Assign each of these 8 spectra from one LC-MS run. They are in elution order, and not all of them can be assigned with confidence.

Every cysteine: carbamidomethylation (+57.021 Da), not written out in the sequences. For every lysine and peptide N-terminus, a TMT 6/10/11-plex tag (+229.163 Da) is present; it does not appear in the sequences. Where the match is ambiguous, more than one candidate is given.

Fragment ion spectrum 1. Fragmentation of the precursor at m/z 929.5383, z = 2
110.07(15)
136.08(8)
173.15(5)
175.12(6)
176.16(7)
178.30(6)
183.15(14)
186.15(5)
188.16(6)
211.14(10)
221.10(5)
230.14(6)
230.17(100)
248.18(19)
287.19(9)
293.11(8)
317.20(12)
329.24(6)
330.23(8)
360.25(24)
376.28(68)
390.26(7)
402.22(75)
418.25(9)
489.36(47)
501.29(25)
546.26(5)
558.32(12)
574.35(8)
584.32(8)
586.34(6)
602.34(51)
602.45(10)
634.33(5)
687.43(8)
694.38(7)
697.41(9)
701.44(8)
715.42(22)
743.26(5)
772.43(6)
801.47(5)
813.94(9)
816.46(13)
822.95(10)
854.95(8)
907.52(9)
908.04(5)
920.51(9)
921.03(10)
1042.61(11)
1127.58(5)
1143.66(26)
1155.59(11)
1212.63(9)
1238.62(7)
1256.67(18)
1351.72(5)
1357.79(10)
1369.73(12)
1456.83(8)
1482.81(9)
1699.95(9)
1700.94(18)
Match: GDVTITND[-18.0106]GATILK
Est. probability: 0.80
Also possible: none of these, 0.20
Explained peaks:
110.07(15) [none]
136.08(8) [none]
173.15(5) [none]
175.12(6) [none]
176.16(7) [none]
178.30(6) [none]
183.15(14) [none]
186.15(5) [none]
188.16(6) [none]
211.14(10) [none]
221.10(5) [none]
230.14(6) [none]
230.17(100) [tag ion]
248.18(19) [none]
287.19(9) [b1]
293.11(8) [none]
317.20(12) [none]
329.24(6) [none]
330.23(8) [none]
360.25(24) [none]
376.28(68) [y1]
390.26(7) [none]
402.22(75) [b2]
418.25(9) [none]
489.36(47) [y2]
501.29(25) [b3]
546.26(5) [none]
558.32(12) [none]
574.35(8) [none]
584.32(8) [b4-H2O]
586.34(6) [none]
602.34(51) [b4]
602.45(10) [y3]
634.33(5) [none]
687.43(8) [a5]
694.38(7) [none]
697.41(9) [b5-H2O]
701.44(8) [none]
715.42(22) [b5]
743.26(5) [none]
772.43(6) [none]
801.47(5) [none]
813.94(9) [none]
816.46(13) [b6]
822.95(10) [none]
854.95(8) [none]
907.52(9) [none]
908.04(5) [none]
920.51(9) [none]
921.03(10) [p-NH3^2]
1042.61(11) [y8]
1127.58(5) [none]
1143.66(26) [y9]
1155.59(11) [b10]
1212.63(9) [none]
1238.62(7) [b11-H2O]
1256.67(18) [none]
1351.72(5) [b12-H2O]
1357.79(10) [y11]
1369.73(12) [b12]
1456.83(8) [none]
1482.81(9) [b13]
1699.95(9) [none]
1700.94(18) [none]

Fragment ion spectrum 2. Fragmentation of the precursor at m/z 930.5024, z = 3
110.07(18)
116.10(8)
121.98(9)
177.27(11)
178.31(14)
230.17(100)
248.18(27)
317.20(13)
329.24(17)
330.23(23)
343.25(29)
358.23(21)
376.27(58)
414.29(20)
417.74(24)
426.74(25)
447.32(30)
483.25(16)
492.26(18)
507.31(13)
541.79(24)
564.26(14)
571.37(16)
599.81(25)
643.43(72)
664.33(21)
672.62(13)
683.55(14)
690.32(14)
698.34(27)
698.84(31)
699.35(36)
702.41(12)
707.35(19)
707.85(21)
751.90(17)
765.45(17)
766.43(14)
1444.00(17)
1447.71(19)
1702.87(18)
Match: VIEGHSMVDESLITGEAM[+15.9949]PVAK via the M+2 peak
Est. probability: 0.85
Also possible: none of these, 0.15
Cleavages seen: 10 of 21
Explained peaks:
110.07(18) [imm. H]
116.10(8) [none]
121.98(9) [none]
177.27(11) [none]
178.31(14) [none]
230.17(100) [tag ion]
248.18(27) [none]
317.20(13) [none]
329.24(17) [b1]
330.23(23) [none]
343.25(29) [none]
358.23(21) [none]
376.27(58) [y1]
414.29(20) [none]
417.74(24) [b6-H2O^2]
426.74(25) [b6^2]
447.32(30) [y2]
483.25(16) [b7-H2O^2]
492.26(18) [b7^2]
507.31(13) [none]
541.79(24) [b8^2]
564.26(14) [none]
571.37(16) [b3]
599.81(25) [none]
643.43(72) [y4]
664.33(21) [none]
672.62(13) [none]
683.55(14) [none]
690.32(14) [none]
698.34(27) [b11-H2O^2]
698.84(31) [b11-H2O^2+i]
699.35(36) [b11-H2O^2+2i]
702.41(12) [none]
707.35(19) [b11^2]
707.85(21) [b11^2+i]
751.90(17) [none]
765.45(17) [b5]
766.43(14) [none]
1444.00(17) [none]
1447.71(19) [none]
1702.87(18) [none]

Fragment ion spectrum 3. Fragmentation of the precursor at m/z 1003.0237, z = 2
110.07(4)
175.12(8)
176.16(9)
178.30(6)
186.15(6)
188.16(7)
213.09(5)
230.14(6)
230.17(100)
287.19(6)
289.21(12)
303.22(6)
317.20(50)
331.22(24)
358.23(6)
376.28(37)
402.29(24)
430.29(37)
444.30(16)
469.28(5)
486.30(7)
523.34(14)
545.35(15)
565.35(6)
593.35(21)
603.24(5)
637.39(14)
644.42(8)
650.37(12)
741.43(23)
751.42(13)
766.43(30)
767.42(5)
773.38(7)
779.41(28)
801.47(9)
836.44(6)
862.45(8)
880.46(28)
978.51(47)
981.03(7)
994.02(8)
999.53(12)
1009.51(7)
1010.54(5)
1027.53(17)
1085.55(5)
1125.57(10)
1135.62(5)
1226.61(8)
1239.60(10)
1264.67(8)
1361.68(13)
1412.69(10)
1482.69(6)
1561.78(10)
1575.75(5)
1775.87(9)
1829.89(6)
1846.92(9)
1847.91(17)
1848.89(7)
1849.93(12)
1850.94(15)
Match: SIYGETFPDENFK
Est. probability: 0.99
Also possible: none in contention
Cleavages seen: 11 of 12
Explained peaks:
110.07(4) [none]
175.12(8) [none]
176.16(9) [none]
178.30(6) [none]
186.15(6) [none]
188.16(7) [none]
213.09(5) [internal-PD]
230.14(6) [none]
230.17(100) [tag ion]
287.19(6) [none]
289.21(12) [a1]
303.22(6) [none]
317.20(50) [b1]
331.22(24) [none]
358.23(6) [none]
376.28(37) [y1]
402.29(24) [a2]
430.29(37) [b2]
444.30(16) [none]
469.28(5) [none]
486.30(7) [none]
523.34(14) [y2]
545.35(15) [none]
565.35(6) [a3]
593.35(21) [b3]
603.24(5) [internal-PDENF]
637.39(14) [y3]
644.42(8) [none]
650.37(12) [b4]
741.43(23) [none]
751.42(13) [a5]
766.43(30) [y4]
767.42(5) [none]
773.38(7) [none]
779.41(28) [b5]
801.47(9) [none]
836.44(6) [none]
862.45(8) [b6-H2O]
880.46(28) [b6]
978.51(47) [y6]
981.03(7) [none]
994.02(8) [none]
999.53(12) [a7]
1009.51(7) [b7-H2O]
1010.54(5) [none]
1027.53(17) [b7]
1085.55(5) [none]
1125.57(10) [y7]
1135.62(5) [none]
1226.61(8) [none]
1239.60(10) [b9]
1264.67(8) [none]
1361.68(13) [none]
1412.69(10) [y10]
1482.69(6) [b11]
1561.78(10) [none]
1575.75(5) [y11]
1775.87(9) [none]
1829.89(6) [none]
1846.92(9) [none]
1847.91(17) [none]
1848.89(7) [none]
1849.93(12) [none]
1850.94(15) [none]

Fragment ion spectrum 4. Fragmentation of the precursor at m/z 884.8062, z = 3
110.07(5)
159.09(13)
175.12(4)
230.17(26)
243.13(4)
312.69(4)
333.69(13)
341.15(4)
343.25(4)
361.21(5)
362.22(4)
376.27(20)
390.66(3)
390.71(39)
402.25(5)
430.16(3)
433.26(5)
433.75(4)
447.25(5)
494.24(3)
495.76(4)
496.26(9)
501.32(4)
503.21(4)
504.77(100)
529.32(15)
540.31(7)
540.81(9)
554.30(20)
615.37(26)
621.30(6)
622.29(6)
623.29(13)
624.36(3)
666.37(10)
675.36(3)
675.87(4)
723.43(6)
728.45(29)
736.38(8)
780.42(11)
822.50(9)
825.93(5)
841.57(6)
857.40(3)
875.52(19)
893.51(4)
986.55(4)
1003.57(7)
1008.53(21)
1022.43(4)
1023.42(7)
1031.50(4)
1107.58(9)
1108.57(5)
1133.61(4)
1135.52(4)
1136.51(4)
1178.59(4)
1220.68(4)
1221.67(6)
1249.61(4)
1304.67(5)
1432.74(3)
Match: LGEHNIDVLEGNEQFIN[-17.0265]AAK
Est. probability: 0.60
Also possible: none of these, 0.40
Explained peaks:
110.07(5) [imm. H]
159.09(13) [none]
175.12(4) [none]
230.17(26) [tag ion]
243.13(4) [internal-LE]
312.69(4) [none]
333.69(13) [b4^2]
341.15(4) [none]
343.25(4) [b1]
361.21(5) [none]
362.22(4) [none]
376.27(20) [y1]
390.66(3) [none]
390.71(39) [b5^2]
402.25(5) [none]
430.16(3) [internal-EGNE]
433.26(5) [none]
433.75(4) [none]
447.25(5) [b6^2]
494.24(3) [none]
495.76(4) [b7-H2O^2]
496.26(9) [b7-NH3^2]
501.32(4) [a3]
503.21(4) [none]
504.77(100) [b7^2]
529.32(15) [b3]
540.31(7) [none]
540.81(9) [none]
554.30(20) [b8^2]
615.37(26) [y4]
621.30(6) [none]
622.29(6) [none]
623.29(13) [none]
624.36(3) [none]
666.37(10) [b4]
675.36(3) [b10^2]
675.87(4) [b10^2+i]
723.43(6) [none]
728.45(29) [y5]
736.38(8) [none]
780.42(11) [b5]
822.50(9) [none]
825.93(5) [none]
841.57(6) [none]
857.40(3) [none]
875.52(19) [y6]
893.51(4) [b6]
986.55(4) [y7-NH3]
1003.57(7) [y7]
1008.53(21) [b7]
1022.43(4) [none]
1023.42(7) [none]
1031.50(4) [none]
1107.58(9) [none]
1108.57(5) [none]
1133.61(4) [none]
1135.52(4) [none]
1136.51(4) [none]
1178.59(4) [none]
1220.68(4) [b9]
1221.67(6) [none]
1249.61(4) [none]
1304.67(5) [none]
1432.74(3) [y11]

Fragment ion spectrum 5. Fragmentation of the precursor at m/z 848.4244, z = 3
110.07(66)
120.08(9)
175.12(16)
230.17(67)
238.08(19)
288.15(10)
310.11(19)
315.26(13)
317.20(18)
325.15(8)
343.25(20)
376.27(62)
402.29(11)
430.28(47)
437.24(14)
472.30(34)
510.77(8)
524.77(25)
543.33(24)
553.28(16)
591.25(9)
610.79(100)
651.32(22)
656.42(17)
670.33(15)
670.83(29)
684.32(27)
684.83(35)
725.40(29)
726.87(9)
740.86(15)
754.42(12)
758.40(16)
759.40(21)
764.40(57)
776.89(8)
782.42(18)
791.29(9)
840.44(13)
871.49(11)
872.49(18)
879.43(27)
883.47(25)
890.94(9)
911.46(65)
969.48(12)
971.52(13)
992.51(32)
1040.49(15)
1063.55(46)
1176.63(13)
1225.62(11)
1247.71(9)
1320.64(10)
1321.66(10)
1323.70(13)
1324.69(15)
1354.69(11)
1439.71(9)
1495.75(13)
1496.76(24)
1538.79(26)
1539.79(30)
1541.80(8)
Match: SIPD[-18.0106]GTEHGDFLALDLGGTNFR
Est. probability: 0.55
Also possible: SIPDGT[-18.0106]EHGDFLALDLGGTNFR, 0.30; none of these, 0.15
These differ only in where the modification sits.
Protein: Hexokinase-1 (Hk1, P17710)
Protein's organism: Mus musculus
Explained peaks, taking the likeliest candidate:
110.07(66) [imm. H]
120.08(9) [imm. F]
175.12(16) [y1]
230.17(67) [tag ion]
238.08(19) [none]
288.15(10) [none]
310.11(19) [internal-HGD]
315.26(13) [none]
317.20(18) [b1]
325.15(8) [none]
343.25(20) [none]
376.27(62) [none]
402.29(11) [a2]
430.28(47) [b2]
437.24(14) [none]
472.30(34) [none]
510.77(8) [none]
524.77(25) [b8^2]
543.33(24) [none]
553.28(16) [b9^2]
591.25(9) [none]
610.79(100) [b10^2]
651.32(22) [y6]
656.42(17) [none]
670.33(15) [none]
670.83(29) [none]
684.32(27) [b11^2]
684.83(35) [b11^2+i]
725.40(29) [none]
726.87(9) [none]
740.86(15) [b12^2]
754.42(12) [none]
758.40(16) [none]
759.40(21) [none]
764.40(57) [y7]
776.89(8) [none]
782.42(18) [b6]
791.29(9) [none]
840.44(13) [none]
871.49(11) [none]
872.49(18) [none]
879.43(27) [y8]
883.47(25) [a7]
890.94(9) [none]
911.46(65) [b7]
969.48(12) [none]
971.52(13) [none]
992.51(32) [y9]
1040.49(15) [none]
1063.55(46) [y10]
1176.63(13) [y11]
1225.62(11) [none]
1247.71(9) [none]
1320.64(10) [none]
1321.66(10) [none]
1323.70(13) [y12]
1324.69(15) [none]
1354.69(11) [none]
1439.71(9) [none]
1495.75(13) [y14]
1496.76(24) [none]
1538.79(26) [none]
1539.79(30) [none]
1541.80(8) [none]

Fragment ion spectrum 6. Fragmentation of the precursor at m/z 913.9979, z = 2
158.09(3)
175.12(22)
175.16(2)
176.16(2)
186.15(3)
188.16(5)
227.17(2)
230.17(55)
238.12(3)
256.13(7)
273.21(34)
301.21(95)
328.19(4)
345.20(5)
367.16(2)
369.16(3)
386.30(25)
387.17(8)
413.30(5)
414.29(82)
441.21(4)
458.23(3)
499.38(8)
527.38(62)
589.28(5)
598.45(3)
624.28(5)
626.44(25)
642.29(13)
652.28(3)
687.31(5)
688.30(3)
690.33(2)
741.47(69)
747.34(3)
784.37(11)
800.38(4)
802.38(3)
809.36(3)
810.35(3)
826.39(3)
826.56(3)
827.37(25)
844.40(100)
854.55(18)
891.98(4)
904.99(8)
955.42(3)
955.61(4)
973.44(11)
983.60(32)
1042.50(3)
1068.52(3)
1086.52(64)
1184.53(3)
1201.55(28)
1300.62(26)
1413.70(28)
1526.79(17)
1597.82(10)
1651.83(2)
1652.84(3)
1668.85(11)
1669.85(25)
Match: AILVDLEPGTMDS[-18.0106]VR
Est. probability: 0.55
Also possible: AILVDLEPGTMD[-18.0106]SVR, 0.35
These differ only in where the modification sits.
Explained peaks, taking the likeliest candidate:
158.09(3) [y1-NH3]
175.12(22) [y1]
175.16(2) [none]
176.16(2) [none]
186.15(3) [none]
188.16(5) [none]
227.17(2) [internal-IL]
230.17(55) [tag ion]
238.12(3) [internal-PGT-H2O]
256.13(7) [internal-PGT]
273.21(34) [a1]
301.21(95) [b1]
328.19(4) [internal-LVD]
345.20(5) [none]
367.16(2) [none]
369.16(3) [none]
386.30(25) [a2]
387.17(8) [internal-PGTM]
413.30(5) [none]
414.29(82) [b2]
441.21(4) [y4-NH3]
458.23(3) [y4]
499.38(8) [a3]
527.38(62) [b3]
589.28(5) [y5]
598.45(3) [a4]
624.28(5) [none]
626.44(25) [b4]
642.29(13) [none]
652.28(3) [none]
687.31(5) [none]
688.30(3) [none]
690.33(2) [y6]
741.47(69) [b5]
747.34(3) [y7]
784.37(11) [none]
800.38(4) [none]
802.38(3) [none]
809.36(3) [none]
810.35(3) [none]
826.39(3) [y8-H2O]
826.56(3) [a6]
827.37(25) [y8-NH3]
844.40(100) [y8]
854.55(18) [b6]
891.98(4) [none]
904.99(8) [p-H2O^2]
955.42(3) [y9-H2O]
955.61(4) [a7]
973.44(11) [y9]
983.60(32) [b7]
1042.50(3) [none]
1068.52(3) [y10-H2O]
1086.52(64) [y10]
1184.53(3) [y11-NH3]
1201.55(28) [y11]
1300.62(26) [y12]
1413.70(28) [y13]
1526.79(17) [y14]
1597.82(10) [none]
1651.83(2) [none]
1652.84(3) [none]
1668.85(11) [none]
1669.85(25) [none]

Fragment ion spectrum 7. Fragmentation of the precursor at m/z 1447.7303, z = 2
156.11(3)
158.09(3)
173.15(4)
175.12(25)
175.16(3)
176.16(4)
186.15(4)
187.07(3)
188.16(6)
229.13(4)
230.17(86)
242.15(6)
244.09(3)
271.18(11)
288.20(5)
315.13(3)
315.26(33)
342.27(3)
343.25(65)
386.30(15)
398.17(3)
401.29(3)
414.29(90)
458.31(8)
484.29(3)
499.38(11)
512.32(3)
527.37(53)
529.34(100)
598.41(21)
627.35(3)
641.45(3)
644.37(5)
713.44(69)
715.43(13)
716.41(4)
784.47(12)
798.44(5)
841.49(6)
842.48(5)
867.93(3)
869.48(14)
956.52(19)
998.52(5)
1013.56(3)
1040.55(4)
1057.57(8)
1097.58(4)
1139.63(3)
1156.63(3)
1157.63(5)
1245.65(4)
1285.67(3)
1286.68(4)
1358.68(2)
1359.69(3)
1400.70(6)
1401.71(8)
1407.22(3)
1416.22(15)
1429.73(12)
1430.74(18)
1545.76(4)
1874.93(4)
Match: LALADAGDTVEDANFVEAM[+15.9949]ADAGILR via the M+1 peak
Est. probability: 0.99
Also possible: none in contention
Cleavages seen: 18 of 25
Explained peaks:
156.11(3) [none]
158.09(3) [y1-NH3]
173.15(4) [none]
175.12(25) [y1]
175.16(3) [none]
176.16(4) [none]
186.15(4) [none]
187.07(3) [internal-AD]
188.16(6) [none]
229.13(4) [none]
230.17(86) [tag ion]
242.15(6) [internal-AGI]
244.09(3) [internal-DAG]
271.18(11) [y2-NH3]
288.20(5) [y2]
315.13(3) [internal-ADAG]
315.26(33) [a1]
342.27(3) [none]
343.25(65) [b1]
386.30(15) [a2]
398.17(3) [none]
401.29(3) [y3]
414.29(90) [b2]
458.31(8) [y4]
484.29(3) [none]
499.38(11) [a3]
512.32(3) [y5-NH3]
527.37(53) [b3]
529.34(100) [y5]
598.41(21) [b4]
627.35(3) [y6-NH3]
641.45(3) [none]
644.37(5) [y6]
713.44(69) [b5]
715.43(13) [none]
716.41(4) [none]
784.47(12) [b6]
798.44(5) [y8-CH4SO]
841.49(6) [b7]
842.48(5) [none]
867.93(3) [none]
869.48(14) [y9-CH4SO]
956.52(19) [b8]
998.52(5) [y10-CH4SO]
1013.56(3) [none]
1040.55(4) [none]
1057.57(8) [b9]
1097.58(4) [y11-CH4SO]
1139.63(3) [none]
1156.63(3) [b10]
1157.63(5) [b10+i]
1245.65(4) [none]
1285.67(3) [b11]
1286.68(4) [b11+i]
1358.68(2) [none]
1359.69(3) [none]
1400.70(6) [b12]
1401.71(8) [b12+i]
1407.22(3) [none]
1416.22(15) [none]
1429.73(12) [y14-CH4SO]
1430.74(18) [y14-CH4SO+i]
1545.76(4) [none]
1874.93(4) [none]

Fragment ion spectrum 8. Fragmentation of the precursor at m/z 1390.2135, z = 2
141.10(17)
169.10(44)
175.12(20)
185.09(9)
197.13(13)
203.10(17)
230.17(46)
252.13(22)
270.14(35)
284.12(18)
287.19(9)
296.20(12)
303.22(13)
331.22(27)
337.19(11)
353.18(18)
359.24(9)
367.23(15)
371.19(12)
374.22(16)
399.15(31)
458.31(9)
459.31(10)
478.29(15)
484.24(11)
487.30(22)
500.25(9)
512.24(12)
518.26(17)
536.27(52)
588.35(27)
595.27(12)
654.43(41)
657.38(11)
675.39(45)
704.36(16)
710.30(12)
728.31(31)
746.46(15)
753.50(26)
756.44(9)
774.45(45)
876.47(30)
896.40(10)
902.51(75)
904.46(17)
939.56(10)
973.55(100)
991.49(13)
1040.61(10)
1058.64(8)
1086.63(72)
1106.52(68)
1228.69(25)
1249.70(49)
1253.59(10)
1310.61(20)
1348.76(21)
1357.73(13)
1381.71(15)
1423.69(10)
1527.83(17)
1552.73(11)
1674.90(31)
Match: GSITSVQAIYVPADDLTDPAPATTF
Est. probability: 0.99
Also possible: none in contention
Cleavages seen: 13 of 24
Explained peaks:
141.10(17) [internal-PA-CO]
169.10(44) [internal-PA]
175.12(20) [none]
185.09(9) [internal-TT-H2O]
197.13(13) [internal-VP]
203.10(17) [internal-TT]
230.17(46) [tag ion]
252.13(22) [internal-PAT-H2O]
270.14(35) [internal-PAT]
284.12(18) [internal-PAD]
287.19(9) [b1]
296.20(12) [none]
303.22(13) [none]
331.22(27) [none]
337.19(11) [internal-PAPA]
353.18(18) [none]
359.24(9) [none]
367.23(15) [none]
371.19(12) [internal-PATT]
374.22(16) [b2]
399.15(31) [internal-PADD]
458.31(9) [none]
459.31(10) [a3]
478.29(15) [none]
484.24(11) [none]
487.30(22) [b3]
500.25(9) [none]
512.24(12) [internal-PADDL]
518.26(17) [y5-H2O]
536.27(52) [y5]
588.35(27) [b4]
595.27(12) [none]
654.43(41) [none]
657.38(11) [b5-H2O]
675.39(45) [b5]
704.36(16) [y7]
710.30(12) [none]
728.31(31) [none]
746.46(15) [a6]
753.50(26) [none]
756.44(9) [b6-H2O]
774.45(45) [b6]
876.47(30) [none]
896.40(10) [none]
902.51(75) [b7]
904.46(17) [none]
939.56(10) [none]
973.55(100) [b8]
991.49(13) [none]
1040.61(10) [none]
1058.64(8) [a9]
1086.63(72) [b9]
1106.52(68) [none]
1228.69(25) [none]
1249.70(49) [b10]
1253.59(10) [none]
1310.61(20) [none]
1348.76(21) [b11]
1357.73(13) [none]
1381.71(15) [p-NH3^2]
1423.69(10) [none]
1527.83(17) [none]
1552.73(11) [none]
1674.90(31) [none]

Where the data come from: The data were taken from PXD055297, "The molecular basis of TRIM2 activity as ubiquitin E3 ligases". Species in the dataset: Homo sapiens and Mus musculus. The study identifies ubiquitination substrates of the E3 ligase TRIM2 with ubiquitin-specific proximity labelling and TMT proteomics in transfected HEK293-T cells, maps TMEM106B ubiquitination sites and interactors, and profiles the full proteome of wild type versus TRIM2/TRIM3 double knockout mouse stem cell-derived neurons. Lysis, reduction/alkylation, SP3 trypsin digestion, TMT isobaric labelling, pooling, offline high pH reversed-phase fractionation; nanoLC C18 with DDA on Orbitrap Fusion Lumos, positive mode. Sample details: method: TMT isobaric labelling, high pH reversed-phase fractionation, nanoLC-MS/MS DDA; fraction: fraction 11. Protease used: trypsin. Fragmentation: HCD.